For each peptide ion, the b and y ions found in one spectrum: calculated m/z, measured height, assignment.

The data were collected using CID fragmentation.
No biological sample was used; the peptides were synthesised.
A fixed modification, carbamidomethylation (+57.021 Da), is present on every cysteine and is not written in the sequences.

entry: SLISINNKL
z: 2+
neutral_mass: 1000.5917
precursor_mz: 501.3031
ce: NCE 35
m/z | norm. int. [%] | Annotation
:-: | :-: | :-:
201.123 | 38.8 | b2
260.197 | 2.6 | y2
301.187 | 0.2 | y5 2+
314.207 | 28.0 | b3
344.703 | 0.2 | y6 2+
374.240 | 4.3 | y3
401.239 | 72.3 | b4
401.245 | 72.3 | y7 2+
435.756 | 14.6 | b8 2+
457.787 | 1.3 | y8 2+
488.283 | 25.7 | y4
514.324 | 5.3 | b5
601.367 | 17.6 | y5
628.366 | 2.2 | b6
688.399 | 100.0 | y6
742.409 | 2.5 | b7
801.483 | 66.5 | y7
870.504 | 17.4 | b8
914.567 | 0.1 | y8

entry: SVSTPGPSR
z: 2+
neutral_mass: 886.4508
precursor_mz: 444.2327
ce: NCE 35
m/z | norm. int. [%] | Annotation
:-: | :-: | :-:
175.119 | 5.5 | y1
187.108 | 35.1 | b2
257.143 | 7.9 | y5 2+
262.151 | 0.9 | y2
274.140 | 6.3 | b3
351.182 | 15.0 | y7 2+
359.204 | 2.1 | y3
375.187 | 16.2 | b4
416.225 | 13.2 | y4
472.240 | 1.9 | b5
513.278 | 84.0 | y5
529.262 | 0.8 | b6
614.326 | 10.4 | y6
626.314 | 0.3 | b7
701.358 | 100.0 | y7
713.346 | 2.4 | b8
800.426 | 0.1 | y8

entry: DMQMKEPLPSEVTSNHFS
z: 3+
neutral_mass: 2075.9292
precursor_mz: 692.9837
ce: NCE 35
m/z | norm. int. [%] | Annotation
:-: | :-: | :-:
247.075 | 1.2 | b2
253.118 | 2.5 | y2
296.130 | 1.3 | y5 2+
346.654 | 0.9 | y6 2+
375.133 | 4.7 | b3
382.159 | 1.4 | b6 2+
390.177 | 2.9 | y3
396.188 | 1.6 | y7 2+
430.686 | 4.2 | b7 2+
460.709 | 2.8 | y8 2+
487.228 | 11.4 | b8 2+
504.220 | 6.2 | y4
504.225 | 6.2 | y9 2+
506.174 | 4.9 | b4
535.754 | 4.8 | b9 2+
552.751 | 100.0 | y10 2+
579.270 | 12.0 | b10 2+
591.252 | 18.6 | y5
609.293 | 6.2 | y11 2+
634.269 | 4.6 | b5
643.791 | 23.1 | b11 2+
657.820 | 19.1 | y12 2+
692.300 | 0.1 | y6
722.341 | 3.3 | y13 2+
743.849 | 18.4 | b13 2+
763.311 | 6.7 | b6
786.389 | 8.2 | y14 2+
787.365 | 8.7 | b14 2+
791.368 | 11.4 | y7
844.387 | 6.4 | b15 2+
851.909 | 10.0 | y15 2+
860.364 | 6.0 | b7
912.916 | 9.9 | b16 2+
915.938 | 7.3 | y16 2+
920.411 | 6.8 | y8
973.448 | 54.2 | b8
981.458 | 3.3 | y17 2+
986.451 | 14.0 | b17 2+
1007.443 | 4.1 | y9
1070.501 | 0.7 | b9
1104.496 | 9.3 | y10
1157.533 | 1.8 | b10
1217.580 | 0.4 | y11
1286.576 | 0.7 | b11
1314.632 | 0.1 | y12

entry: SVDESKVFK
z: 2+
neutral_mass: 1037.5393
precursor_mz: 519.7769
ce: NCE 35
m/z | norm. int. [%] | Annotation
:-: | :-: | :-:
147.113 | 0.8 | y1
187.108 | 14.4 | b2
261.176 | 0.9 | y4 2+
294.181 | 15.3 | y2
302.135 | 8.6 | b3
304.692 | 1.3 | y5 2+
369.213 | 2.8 | y6 2+
373.190 | 0.9 | b7 2+
393.250 | 9.3 | y3
426.727 | 70.2 | y7 2+
431.177 | 3.0 | b4
476.261 | 8.2 | y8 2+
521.345 | 0.1 | y4
608.377 | 20.8 | y5
646.304 | 4.9 | b6
737.419 | 18.0 | y6
745.373 | 18.2 | b7
852.446 | 100.0 | y7
892.441 | 15.5 | b8
951.515 | 0.2 | y8

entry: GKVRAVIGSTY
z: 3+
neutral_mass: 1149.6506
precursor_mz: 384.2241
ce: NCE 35
m/z | norm. int. [%] | Annotation
:-: | :-: | :-:
143.100 | 0.1 | b3 2+
182.081 | 17.7 | y1
186.124 | 0.2 | b2
221.150 | 0.1 | b4 2+
283.129 | 1.6 | y2
285.192 | 0.2 | b3
306.203 | 2.0 | b6 2+
362.745 | 2.2 | b7 2+
391.256 | 0.4 | b8 2+
427.182 | 0.2 | y4
434.772 | 5.2 | b9 2+
441.293 | 0.2 | b4
485.296 | 100.0 | b10 2+
512.330 | 0.1 | b5
540.266 | 0.4 | y5
547.322 | 0.1 | y10 2+
611.399 | 0.1 | b6
639.335 | 0.2 | y6
710.372 | 0.1 | y7
724.483 | 0.1 | b7
781.504 | 0.1 | b8
866.473 | 0.1 | y8
868.536 | 0.1 | b9

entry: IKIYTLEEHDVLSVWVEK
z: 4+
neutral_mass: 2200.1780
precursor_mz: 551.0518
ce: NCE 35
m/z | norm. int. [%] | Annotation
:-: | :-: | :-:
178.139 | 0.1 | b3 2+
188.116 | 0.9 | y3 2+
242.186 | 2.2 | b2
276.155 | 4.2 | y2
281.155 | 19.1 | y4 2+
310.194 | 1.9 | b5 2+
330.689 | 12.0 | y5 2+
355.270 | 0.6 | b3
366.736 | 5.8 | b6 2+
374.205 | 10.6 | y6 2+
375.224 | 27.8 | y3
376.541 | 5.5 | b9 3+
414.884 | 1.9 | b10 3+
430.747 | 5.6 | y7 2+
431.258 | 5.6 | b7 2+
447.906 | 6.8 | b11 3+
480.282 | 1.6 | y8 2+
485.601 | 7.9 | b12 3+
490.581 | 2.8 | y12 3+
495.779 | 0.8 | b8 2+
514.612 | 23.7 | b13 3+
518.334 | 2.3 | b4
528.275 | 3.4 | y13 3+
537.795 | 2.9 | y9 2+
547.635 | 0.1 | b14 3+
561.303 | 78.2 | y4
561.958 | 30.1 | y14 3+
564.308 | 1.1 | b9 2+
606.325 | 1.0 | y10 2+
609.661 | 15.0 | b15 3+
616.312 | 0.9 | y15 3+
619.381 | 3.6 | b5
621.822 | 3.5 | b10 2+
642.684 | 4.5 | b16 3+
654.007 | 4.0 | y16 3+
660.372 | 16.1 | y5
670.846 | 2.8 | y11 2+
671.356 | 100.0 | b11 2+
685.698 | 5.9 | b17 3+
696.705 | 3.0 | y17 3+
727.898 | 47.9 | b12 2+
732.465 | 2.6 | b6
735.367 | 16.3 | y12 2+
747.404 | 40.5 | y6
771.414 | 56.4 | b13 2+
791.909 | 1.6 | y13 2+
820.948 | 48.8 | b14 2+
842.433 | 2.1 | y14 2+
860.488 | 2.3 | y7
861.508 | 1.8 | b7
913.988 | 7.1 | b15 2+
923.965 | 0.1 | y15 2+
959.556 | 0.1 | y8
963.522 | 0.7 | b16 2+
990.551 | 0.1 | b8
1074.583 | 0.1 | y9
1211.642 | 0.1 | y10
1242.636 | 0.1 | b10
1341.705 | 0.1 | b11

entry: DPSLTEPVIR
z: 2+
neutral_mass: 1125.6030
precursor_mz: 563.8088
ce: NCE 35
m/z | norm. int. [%] | Annotation
:-: | :-: | :-:
175.119 | 1.4 | y1
213.087 | 3.6 | b2
288.203 | 1.1 | y2
300.119 | 9.2 | b3
307.187 | 0.1 | y5 2+
357.711 | 1.0 | y6 2+
387.271 | 0.6 | y3
413.203 | 11.3 | b4
414.253 | 2.4 | y7 2+
457.769 | 3.5 | y8 2+
484.324 | 31.9 | y4
506.295 | 9.7 | y9 2+
514.251 | 15.0 | b5
613.367 | 27.9 | y5
643.293 | 11.1 | b6
714.414 | 100.0 | y6
740.346 | 0.4 | b7
827.499 | 13.8 | y7
839.415 | 0.9 | b8
914.531 | 10.3 | y8
952.499 | 3.4 | b9
1011.583 | 0.2 | y9

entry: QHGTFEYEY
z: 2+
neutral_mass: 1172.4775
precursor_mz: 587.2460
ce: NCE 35
m/z | norm. int. [%] | Annotation
:-: | :-: | :-:
182.081 | 23.0 | y1
266.125 | 1.1 | b2
286.135 | 0.1 | b5 2+
311.124 | 8.7 | y2
323.146 | 0.5 | b3
350.656 | 0.2 | b6 2+
424.194 | 2.2 | b4
432.188 | 7.2 | b7 2+
474.187 | 22.6 | y3
496.709 | 100.0 | b8 2+
523.217 | 0.4 | y8 2+
571.262 | 6.3 | b5
603.230 | 2.6 | y4
700.305 | 22.7 | b6
750.298 | 2.1 | y5
851.346 | 0.4 | y6
863.368 | 32.8 | b7
908.367 | 1.1 | y7
992.411 | 64.9 | b8
1045.426 | 0.1 | y8

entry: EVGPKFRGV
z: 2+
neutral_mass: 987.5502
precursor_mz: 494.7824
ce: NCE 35
m/z | norm. int. [%] | Annotation
:-: | :-: | :-:
175.108 | 0.7 | y2
229.118 | 2.3 | b2
256.147 | 0.1 | b5 2+
286.140 | 0.6 | b3
303.690 | 2.7 | y5 2+
331.209 | 8.5 | y3
352.216 | 14.3 | y6 2+
380.727 | 100.0 | y7 2+
383.193 | 0.5 | b4
407.732 | 7.3 | b7 2+
430.261 | 81.0 | y8 2+
436.243 | 32.4 | b8 2+
478.277 | 19.5 | y4
511.287 | 0.4 | b5
606.372 | 4.3 | y5
658.356 | 0.5 | b6
703.425 | 9.8 | y6
760.446 | 19.3 | y7
814.457 | 0.3 | b7
859.515 | 0.1 | y8
871.478 | 0.6 | b8